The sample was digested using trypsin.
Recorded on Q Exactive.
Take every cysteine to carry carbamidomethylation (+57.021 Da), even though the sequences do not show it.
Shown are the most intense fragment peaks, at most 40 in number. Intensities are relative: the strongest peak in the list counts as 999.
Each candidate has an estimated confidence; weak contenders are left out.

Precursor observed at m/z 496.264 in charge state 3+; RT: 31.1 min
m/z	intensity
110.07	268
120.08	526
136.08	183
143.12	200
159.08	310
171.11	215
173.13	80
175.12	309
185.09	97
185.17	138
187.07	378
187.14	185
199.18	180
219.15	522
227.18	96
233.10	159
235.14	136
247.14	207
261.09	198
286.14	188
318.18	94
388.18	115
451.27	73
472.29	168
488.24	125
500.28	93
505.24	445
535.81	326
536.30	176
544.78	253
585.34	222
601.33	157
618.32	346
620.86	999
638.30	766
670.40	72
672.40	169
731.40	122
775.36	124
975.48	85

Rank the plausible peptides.
1. DAVILSLHPHNDR, probability 99%

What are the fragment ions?
175.12,y1
638.30,y5
775.36,y6
388.18,y6++
975.48,y8
488.24,y8++
544.78,y9++
601.33,y10++
187.07,b2
286.14,b3
159.08,a2
451.27,int(LSLH)
110.07,immonium H